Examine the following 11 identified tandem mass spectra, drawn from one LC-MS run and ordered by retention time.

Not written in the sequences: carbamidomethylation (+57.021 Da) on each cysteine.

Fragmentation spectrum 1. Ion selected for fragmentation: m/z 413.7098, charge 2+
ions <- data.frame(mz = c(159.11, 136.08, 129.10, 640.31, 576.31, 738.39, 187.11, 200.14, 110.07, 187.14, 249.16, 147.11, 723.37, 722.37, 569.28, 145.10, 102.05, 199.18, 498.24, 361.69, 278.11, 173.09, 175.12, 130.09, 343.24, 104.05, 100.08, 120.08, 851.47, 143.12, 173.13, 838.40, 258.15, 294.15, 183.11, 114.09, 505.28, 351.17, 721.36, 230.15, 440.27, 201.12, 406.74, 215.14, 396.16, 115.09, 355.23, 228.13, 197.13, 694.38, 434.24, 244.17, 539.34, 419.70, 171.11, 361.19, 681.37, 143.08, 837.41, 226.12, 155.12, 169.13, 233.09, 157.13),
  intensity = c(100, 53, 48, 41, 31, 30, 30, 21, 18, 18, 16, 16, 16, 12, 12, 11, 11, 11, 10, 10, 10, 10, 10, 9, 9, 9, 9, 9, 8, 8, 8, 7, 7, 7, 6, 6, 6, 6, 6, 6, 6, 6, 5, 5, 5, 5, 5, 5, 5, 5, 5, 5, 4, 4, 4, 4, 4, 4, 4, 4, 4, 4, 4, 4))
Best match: SVAAGFM(ox)K
Assignment confidence: 99%
Order taken from the database: S1-V2, G5-F6
Matched peaks: 104.05 M immonium, 120.08 F immonium, 129.10 y(1)-H2O, 130.09 y(1)-NH3, 147.11 y(1), 159.11 a(2), 187.11 b(2), 230.15 a(3), 258.15 b(3), 294.15 y(2), 434.24 y(4)-CH4SO, 498.24 y(4), 505.28 y(5)-CH4SO, 569.28 y(5), 576.31 y(6)-CH4SO, 640.31 y(6)

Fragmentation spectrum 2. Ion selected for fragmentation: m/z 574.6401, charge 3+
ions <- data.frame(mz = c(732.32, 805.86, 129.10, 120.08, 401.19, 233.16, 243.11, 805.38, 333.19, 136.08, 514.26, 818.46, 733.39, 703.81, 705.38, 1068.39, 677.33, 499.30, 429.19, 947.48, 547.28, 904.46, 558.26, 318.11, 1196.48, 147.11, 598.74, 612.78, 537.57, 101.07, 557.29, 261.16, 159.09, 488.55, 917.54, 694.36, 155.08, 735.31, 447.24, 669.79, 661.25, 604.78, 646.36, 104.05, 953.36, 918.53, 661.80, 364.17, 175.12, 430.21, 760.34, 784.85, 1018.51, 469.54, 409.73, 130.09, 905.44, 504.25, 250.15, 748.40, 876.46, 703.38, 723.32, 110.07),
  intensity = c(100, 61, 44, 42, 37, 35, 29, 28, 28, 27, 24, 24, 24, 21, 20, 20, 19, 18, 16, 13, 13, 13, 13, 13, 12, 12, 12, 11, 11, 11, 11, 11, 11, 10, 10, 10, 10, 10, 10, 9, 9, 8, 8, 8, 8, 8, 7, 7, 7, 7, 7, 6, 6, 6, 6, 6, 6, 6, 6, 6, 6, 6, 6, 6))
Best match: RLEDYQVISDKVEK
Assignment confidence: 90%
Order taken from the database: R1-D4, S9-E13
Matched peaks: 101.07 Q immonium, 129.10 y(1)-H2O, 130.09 y(1)-NH3, 136.08 Y immonium, 147.11 y(1), 409.73 y(7)²⁺, 514.26 b(4), 677.33 b(5), 705.38 y(6), 805.38 b(6), 818.46 y(7), 876.46 a(7), 904.46 b(7)

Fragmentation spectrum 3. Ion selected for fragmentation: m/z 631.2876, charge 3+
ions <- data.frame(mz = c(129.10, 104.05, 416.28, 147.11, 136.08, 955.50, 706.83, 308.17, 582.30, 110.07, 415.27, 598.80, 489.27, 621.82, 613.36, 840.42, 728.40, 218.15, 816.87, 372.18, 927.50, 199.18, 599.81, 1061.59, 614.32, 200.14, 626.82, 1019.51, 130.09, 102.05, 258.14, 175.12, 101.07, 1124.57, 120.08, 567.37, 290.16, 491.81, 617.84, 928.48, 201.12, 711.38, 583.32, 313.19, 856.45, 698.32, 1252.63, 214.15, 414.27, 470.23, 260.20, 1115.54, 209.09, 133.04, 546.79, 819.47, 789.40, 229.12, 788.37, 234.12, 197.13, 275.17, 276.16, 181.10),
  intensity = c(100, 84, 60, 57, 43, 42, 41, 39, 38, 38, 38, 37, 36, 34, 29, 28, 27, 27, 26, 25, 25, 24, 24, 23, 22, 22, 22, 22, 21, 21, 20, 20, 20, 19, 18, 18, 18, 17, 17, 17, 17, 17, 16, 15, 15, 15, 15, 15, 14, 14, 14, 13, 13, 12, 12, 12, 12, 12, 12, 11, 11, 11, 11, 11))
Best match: AGMGYCGAGNIEQLHDAK
Assignment confidence: 99%
Order taken from the database: A1-M3, G7-A8, G9-I11, H15-D16
Matched peaks: 101.07 a(2), 102.05 E immonium, 104.05 M immonium, 110.07 H immonium, 129.10 y(1)-H2O, 130.09 y(1)-NH3, 133.04 C(cam) immonium, 136.08 Y immonium, 147.11 y(1), 200.14 y(2)-H2O, 201.12 y(2)-NH3, 218.15 y(2), 470.23 y(4), 583.32 y(5), 626.82 y(12)²⁺, 698.32 y(13)-NH3²⁺, 706.83 y(13)²⁺, 711.38 y(6), 788.37 y(14)²⁺, 816.87 y(15)²⁺, 840.42 y(7), 1124.57 y(10), 1252.63 y(12)

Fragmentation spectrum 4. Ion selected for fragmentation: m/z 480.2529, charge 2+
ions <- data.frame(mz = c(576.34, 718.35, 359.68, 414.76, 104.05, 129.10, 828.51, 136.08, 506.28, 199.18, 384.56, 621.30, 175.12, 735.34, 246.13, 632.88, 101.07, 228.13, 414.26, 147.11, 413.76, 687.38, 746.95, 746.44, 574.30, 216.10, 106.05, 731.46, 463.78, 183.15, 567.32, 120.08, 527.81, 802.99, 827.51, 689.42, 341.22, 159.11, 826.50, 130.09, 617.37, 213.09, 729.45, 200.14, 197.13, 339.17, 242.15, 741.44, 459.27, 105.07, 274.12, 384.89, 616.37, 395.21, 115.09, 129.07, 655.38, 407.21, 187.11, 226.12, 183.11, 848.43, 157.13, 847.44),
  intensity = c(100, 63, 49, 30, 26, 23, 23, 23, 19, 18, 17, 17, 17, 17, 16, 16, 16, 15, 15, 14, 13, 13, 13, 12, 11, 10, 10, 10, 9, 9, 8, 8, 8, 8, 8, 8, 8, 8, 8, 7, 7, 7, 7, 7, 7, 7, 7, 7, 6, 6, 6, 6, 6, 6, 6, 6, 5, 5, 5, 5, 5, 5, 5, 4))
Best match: GALPDVMTR
Assignment confidence: 99%
Order taken from the database: G1-A2, M7-T8
Matched peaks: 101.07 a(2), 104.05 M immonium, 129.07 b(2), 175.12 y(1), 242.15 b(3), 359.68 y(6)²⁺, 407.21 y(3), 506.28 y(4), 621.30 y(5), 718.35 y(6)

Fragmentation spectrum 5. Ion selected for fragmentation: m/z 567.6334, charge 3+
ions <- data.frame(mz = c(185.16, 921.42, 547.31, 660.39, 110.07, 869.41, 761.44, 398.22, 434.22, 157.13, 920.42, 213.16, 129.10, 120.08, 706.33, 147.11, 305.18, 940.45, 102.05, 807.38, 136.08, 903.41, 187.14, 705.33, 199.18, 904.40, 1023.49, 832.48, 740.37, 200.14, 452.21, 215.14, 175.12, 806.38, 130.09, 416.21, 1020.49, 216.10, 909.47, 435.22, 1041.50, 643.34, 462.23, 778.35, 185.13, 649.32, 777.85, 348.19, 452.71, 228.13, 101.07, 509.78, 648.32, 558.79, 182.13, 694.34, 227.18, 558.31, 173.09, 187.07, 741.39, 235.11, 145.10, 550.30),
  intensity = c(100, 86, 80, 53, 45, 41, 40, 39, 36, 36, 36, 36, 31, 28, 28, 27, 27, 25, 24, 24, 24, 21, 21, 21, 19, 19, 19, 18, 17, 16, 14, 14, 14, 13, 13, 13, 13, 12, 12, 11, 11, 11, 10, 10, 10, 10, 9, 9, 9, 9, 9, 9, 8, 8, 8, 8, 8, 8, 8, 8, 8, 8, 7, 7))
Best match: LFHPSTGEATLIEGTK
Assignment confidence: 99%
Order taken from the database: L1-H3, P4-G7, G14-T15
Matched peaks: 102.05 E immonium, 110.07 H immonium, 120.08 F immonium, 129.10 y(1)-H2O, 130.09 y(1)-NH3, 145.10 int(AT-CO), 147.11 y(1), 173.09 int(AT), 187.07 int(GE), 187.14 int(TL-CO), 199.18 int(LI-CO), 215.14 int(TL), 227.18 int(LI), 305.18 y(3), 398.22 b(3), 416.21 y(4)-H2O, 434.22 y(4), 435.22 b(8)²⁺, 547.31 y(5), 643.34 y(13)-H2O²⁺, 660.39 y(6), 740.37 b(7), 761.44 y(7), 832.48 y(8), 869.41 b(8), 940.45 b(9), 1023.49 b(10)-H2O, 1041.50 b(10)

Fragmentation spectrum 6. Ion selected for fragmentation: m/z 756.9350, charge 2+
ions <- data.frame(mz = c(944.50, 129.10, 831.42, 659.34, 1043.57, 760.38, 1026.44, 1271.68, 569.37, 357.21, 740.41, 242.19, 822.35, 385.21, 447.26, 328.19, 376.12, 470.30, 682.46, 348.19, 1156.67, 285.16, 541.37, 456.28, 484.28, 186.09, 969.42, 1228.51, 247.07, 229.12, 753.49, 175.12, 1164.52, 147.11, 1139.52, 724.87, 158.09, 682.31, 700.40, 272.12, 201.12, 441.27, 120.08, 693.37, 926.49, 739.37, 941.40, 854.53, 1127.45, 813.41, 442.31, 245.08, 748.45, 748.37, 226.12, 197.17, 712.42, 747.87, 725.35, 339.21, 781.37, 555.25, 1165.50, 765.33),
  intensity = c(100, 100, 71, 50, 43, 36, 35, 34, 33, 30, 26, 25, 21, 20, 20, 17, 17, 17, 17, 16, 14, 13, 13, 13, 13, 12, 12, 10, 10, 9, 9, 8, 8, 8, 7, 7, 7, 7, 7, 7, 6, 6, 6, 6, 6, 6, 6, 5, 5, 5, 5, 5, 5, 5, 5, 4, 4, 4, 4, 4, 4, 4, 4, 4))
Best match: LKDLVIATPDVGGSK
Assignment confidence: 99%
Order taken from the database: L1-K2, P9-D10, G12-S14
Matched peaks: 129.10 y(1)-H2O, 147.11 y(1), 201.12 int(DL-CO), 229.12 int(DL), 242.19 b(2), 272.12 int(DVG), 328.19 int(DLV), 339.21 b(3)-H2O, 348.19 y(4), 357.21 b(3), 441.27 int(DLVI), 442.31 a(4), 447.26 y(5), 456.28 int(KDLV), 470.30 b(4), 541.37 a(5), 569.37 b(5), 659.34 y(7), 753.49 b(7), 760.38 y(8), 813.41 y(9)-H2O, 831.42 y(9), 854.53 b(8), 926.49 y(10)-H2O, 944.50 y(10), 1043.57 y(11), 1271.68 y(13)
Probable second peptide in the scan: MDELGFGNCTNTR, charge 2, m/z 757.82; its peaks: 175.12 y(1), 247.07 b(2), 376.12 b(3), 765.33 y(6), 822.35 y(7), 969.42 y(8), 1026.44 y(9)

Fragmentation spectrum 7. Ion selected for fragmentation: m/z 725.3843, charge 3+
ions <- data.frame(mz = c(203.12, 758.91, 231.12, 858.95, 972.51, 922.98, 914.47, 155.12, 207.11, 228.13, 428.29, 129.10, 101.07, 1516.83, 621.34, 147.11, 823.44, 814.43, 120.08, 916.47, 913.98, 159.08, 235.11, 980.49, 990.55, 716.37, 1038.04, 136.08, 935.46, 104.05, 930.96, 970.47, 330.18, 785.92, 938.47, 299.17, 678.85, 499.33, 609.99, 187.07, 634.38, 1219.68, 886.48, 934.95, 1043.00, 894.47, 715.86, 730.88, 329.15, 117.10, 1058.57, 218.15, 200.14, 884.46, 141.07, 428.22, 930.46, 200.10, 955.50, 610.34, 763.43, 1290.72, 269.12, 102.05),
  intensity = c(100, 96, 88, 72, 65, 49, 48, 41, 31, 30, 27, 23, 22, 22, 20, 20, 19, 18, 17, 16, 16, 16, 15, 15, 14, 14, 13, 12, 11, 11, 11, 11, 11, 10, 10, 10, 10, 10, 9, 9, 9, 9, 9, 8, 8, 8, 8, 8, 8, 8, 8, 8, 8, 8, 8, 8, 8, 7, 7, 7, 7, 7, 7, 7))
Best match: VMVQAEPEATKNLESLSSIK
Assignment confidence: 99%
Order taken from the database: P7-E8, T10-K11, N12-L13, S15-I19
Matched peaks: 101.07 Q immonium, 102.05 E immonium, 104.05 M immonium, 129.10 y(1)-H2O, 147.11 y(1), 200.10 int(QA), 200.14 int(VQ-CO), 203.12 a(2), 228.13 int(VQ), 231.12 b(2), 299.17 int(VQA), 329.15 int(QAE), 330.18 b(3), 428.22 int(VQAE), 634.38 y(6), 758.91 y(14)²⁺, 763.43 y(7), 814.43 y(15)-H2O²⁺, 823.44 y(15)²⁺, 858.95 y(16)²⁺, 913.98 y(17)-H2O²⁺, 922.98 y(17)²⁺, 972.51 y(18)²⁺, 990.55 y(9), 1038.04 y(19)²⁺, 1219.68 y(11), 1290.72 y(12), 1516.83 y(14)

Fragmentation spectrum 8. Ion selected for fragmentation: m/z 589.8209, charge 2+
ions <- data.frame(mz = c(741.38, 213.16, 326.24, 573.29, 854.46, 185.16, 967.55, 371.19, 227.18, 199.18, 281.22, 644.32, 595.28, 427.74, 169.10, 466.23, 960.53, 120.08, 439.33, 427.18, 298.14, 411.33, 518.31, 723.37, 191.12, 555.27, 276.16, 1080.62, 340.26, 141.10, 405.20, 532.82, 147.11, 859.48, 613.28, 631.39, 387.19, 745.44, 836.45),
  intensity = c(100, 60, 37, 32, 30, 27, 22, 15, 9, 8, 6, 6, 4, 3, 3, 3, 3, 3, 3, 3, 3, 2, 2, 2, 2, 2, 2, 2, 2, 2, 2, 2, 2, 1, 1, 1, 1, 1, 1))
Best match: AFTNNIMIVR
Assignment confidence: 90%
Order taken from the database: A1-F2, M7-R10
Matched peaks: 120.08 F immonium, 191.12 a(2), 518.31 y(4), 631.39 y(5), 745.44 y(6), 859.48 y(7), 960.53 y(8)
Probable second peptide in the scan: VLILPAPAEEK, charge 2, m/z 590.35; its peaks: 147.11 y(1), 213.16 b(2), 276.16 y(2), 326.24 b(3), 405.20 y(3), 439.33 b(4), 573.29 y(5), 644.32 y(6), 741.38 y(7), 854.46 y(8), 967.55 y(9)

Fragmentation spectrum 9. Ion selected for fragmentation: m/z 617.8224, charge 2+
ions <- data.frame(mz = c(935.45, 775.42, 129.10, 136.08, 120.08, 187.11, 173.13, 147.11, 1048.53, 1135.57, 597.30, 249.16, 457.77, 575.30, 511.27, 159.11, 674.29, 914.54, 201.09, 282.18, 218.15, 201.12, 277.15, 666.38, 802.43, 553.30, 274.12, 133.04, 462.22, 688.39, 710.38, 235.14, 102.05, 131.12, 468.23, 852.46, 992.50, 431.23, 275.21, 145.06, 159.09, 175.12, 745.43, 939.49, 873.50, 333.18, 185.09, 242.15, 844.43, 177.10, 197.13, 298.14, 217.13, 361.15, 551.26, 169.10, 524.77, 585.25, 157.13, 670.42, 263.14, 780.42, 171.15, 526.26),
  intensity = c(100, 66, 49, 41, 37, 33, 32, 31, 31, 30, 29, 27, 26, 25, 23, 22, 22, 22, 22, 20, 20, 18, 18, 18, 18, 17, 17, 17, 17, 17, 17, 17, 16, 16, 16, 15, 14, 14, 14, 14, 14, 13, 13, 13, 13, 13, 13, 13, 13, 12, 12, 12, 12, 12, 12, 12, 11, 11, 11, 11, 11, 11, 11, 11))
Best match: VSICSIIEDAK
Assignment confidence: 99%
Order taken from the database: none
Matched peaks: 102.05 E immonium, 129.10 y(1)-H2O, 133.04 C(cam) immonium, 147.11 y(1), 159.11 a(2), 169.10 b(2)-H2O, 187.11 b(2), 201.12 y(2)-NH3, 218.15 y(2), 282.18 b(3)-H2O, 333.18 y(3), 361.15 int(SIC), 462.22 y(4), 468.23 y(8)²⁺, 524.77 y(9)²⁺, 575.30 y(5), 688.39 y(6), 775.42 y(7), 935.45 y(8), 1048.53 y(9), 1135.57 y(10)

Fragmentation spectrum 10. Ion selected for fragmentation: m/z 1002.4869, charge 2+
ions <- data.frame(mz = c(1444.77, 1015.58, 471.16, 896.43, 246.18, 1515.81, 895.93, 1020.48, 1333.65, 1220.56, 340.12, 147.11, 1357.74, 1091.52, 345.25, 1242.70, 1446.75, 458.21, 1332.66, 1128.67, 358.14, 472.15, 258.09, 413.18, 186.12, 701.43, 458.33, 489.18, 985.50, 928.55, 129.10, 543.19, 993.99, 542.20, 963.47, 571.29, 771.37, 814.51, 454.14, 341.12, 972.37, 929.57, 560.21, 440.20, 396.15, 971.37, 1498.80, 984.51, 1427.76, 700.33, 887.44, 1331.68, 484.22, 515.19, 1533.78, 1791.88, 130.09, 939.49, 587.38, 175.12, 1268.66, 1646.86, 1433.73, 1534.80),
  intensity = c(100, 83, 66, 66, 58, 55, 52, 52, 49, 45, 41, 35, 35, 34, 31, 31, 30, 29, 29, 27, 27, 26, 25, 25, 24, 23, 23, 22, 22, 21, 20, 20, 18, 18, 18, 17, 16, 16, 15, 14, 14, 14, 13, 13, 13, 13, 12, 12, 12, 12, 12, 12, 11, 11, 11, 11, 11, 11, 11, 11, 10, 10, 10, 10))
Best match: EGGNMASDNLSNLNELVVK
Assignment confidence: 99%
Order taken from the database: E1-N4
Matched peaks: 129.10 y(1)-H2O, 130.09 y(1)-NH3, 147.11 y(1), 246.18 y(2), 340.12 b(4)-H2O, 345.25 y(3), 358.14 b(4), 458.33 y(4), 471.16 b(5)-H2O, 472.15 b(5)-NH3, 489.18 b(5), 542.20 b(6)-H2O, 543.19 b(6)-NH3, 560.21 b(6), 587.38 y(5), 701.43 y(6), 814.51 y(7), 928.55 y(8), 972.37 b(10)-NH3, 993.99 p-NH3²⁺, 1015.58 y(9), 1128.67 y(10), 1242.70 y(11), 1357.74 y(12), 1427.76 y(13)-NH3, 1444.77 y(13), 1498.80 y(14)-NH3, 1515.81 y(14), 1646.86 y(15)

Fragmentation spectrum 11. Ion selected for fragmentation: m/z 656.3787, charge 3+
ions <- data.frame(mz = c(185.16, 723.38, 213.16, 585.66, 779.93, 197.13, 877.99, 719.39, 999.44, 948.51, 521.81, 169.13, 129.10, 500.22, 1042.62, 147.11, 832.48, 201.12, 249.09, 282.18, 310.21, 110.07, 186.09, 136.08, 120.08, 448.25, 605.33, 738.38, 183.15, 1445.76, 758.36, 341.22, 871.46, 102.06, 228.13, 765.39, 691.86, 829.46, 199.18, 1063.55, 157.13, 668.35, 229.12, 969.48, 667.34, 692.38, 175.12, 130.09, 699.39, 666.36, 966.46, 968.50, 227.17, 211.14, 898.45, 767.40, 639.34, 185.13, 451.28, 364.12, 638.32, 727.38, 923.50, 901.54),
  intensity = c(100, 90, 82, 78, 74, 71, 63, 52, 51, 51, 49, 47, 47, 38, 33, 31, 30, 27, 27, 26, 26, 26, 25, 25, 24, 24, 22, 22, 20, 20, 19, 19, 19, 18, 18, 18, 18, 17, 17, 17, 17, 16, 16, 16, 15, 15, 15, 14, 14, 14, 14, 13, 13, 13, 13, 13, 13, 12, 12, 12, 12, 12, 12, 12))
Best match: VLPVLPKDCIISDIASVK
Assignment confidence: 90%
Order taken from the database: V1-L2, P6-I10, S12-V17
Matched peaks: 129.10 y(1)-H2O, 130.09 y(1)-NH3, 147.11 y(1), 185.16 a(2), 213.16 b(2), 310.21 b(3), 585.66 y(16)³⁺, 719.39 y(7), 723.38 y(13)²⁺, 779.93 y(14)²⁺, 829.46 y(15)²⁺, 832.48 y(8), 877.99 y(16)²⁺, 1445.76 y(13)

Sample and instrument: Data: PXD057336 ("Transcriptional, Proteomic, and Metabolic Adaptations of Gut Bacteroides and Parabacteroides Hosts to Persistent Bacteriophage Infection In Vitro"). Proteolytic enzyme: trypsin. Tandem mass spectra were obtained on Orbitrap Exploris 480 by means of HCD fragmentation.